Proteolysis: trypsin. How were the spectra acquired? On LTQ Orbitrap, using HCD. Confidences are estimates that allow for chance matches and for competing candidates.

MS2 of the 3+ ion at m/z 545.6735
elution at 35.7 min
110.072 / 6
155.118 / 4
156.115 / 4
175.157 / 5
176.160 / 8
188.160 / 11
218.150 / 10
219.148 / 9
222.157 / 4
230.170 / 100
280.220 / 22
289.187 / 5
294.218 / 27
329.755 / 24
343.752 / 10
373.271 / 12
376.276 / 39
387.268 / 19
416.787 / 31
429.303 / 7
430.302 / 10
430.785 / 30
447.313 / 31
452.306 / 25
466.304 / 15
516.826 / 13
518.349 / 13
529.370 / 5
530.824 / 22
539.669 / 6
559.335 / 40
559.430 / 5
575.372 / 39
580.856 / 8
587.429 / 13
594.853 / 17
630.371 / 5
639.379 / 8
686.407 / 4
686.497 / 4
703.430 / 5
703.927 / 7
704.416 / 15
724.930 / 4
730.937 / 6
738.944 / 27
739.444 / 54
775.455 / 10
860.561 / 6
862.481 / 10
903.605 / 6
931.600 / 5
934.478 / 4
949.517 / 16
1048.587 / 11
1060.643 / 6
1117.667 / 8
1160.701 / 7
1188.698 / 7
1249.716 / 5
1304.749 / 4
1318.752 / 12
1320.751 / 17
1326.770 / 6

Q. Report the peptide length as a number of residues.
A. Peptide length = 10 residues.

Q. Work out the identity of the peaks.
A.
mz,ion
230.170,intact tag
294.218,b1++
343.752,b2++
376.276,y1
387.268,b3++
429.303,y2-H2O
430.785,b4++
447.313,y2
466.304,b5++
518.349,y3
530.824,b6++
539.669,parent-H2O+++
559.335,b7++
559.430,a1
575.372,y4
587.429,b1
594.853,b8++
630.371,b9++
686.407,y5-H2O
686.497,b2
704.416,y5
775.455,y6
860.561,b4
862.481,y7
903.605,a5
931.600,b5
949.517,y8
1048.587,y9
1060.643,b6
1117.667,b7
1160.701,a8
1188.698,b8

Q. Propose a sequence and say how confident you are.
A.
- (tmt)-K(tmt)VSSAEGAAK(tmt) [near certain]

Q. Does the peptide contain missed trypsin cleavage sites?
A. The missed-cleavage count is 1, with no cut after K1.

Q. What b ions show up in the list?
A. b1, b2, b3, b4, b5, b6, b7, b8 and b9.

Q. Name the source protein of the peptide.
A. Non-histone chromosomal protein HMG-14 (HMGN1, P05114), residues 5 to 14.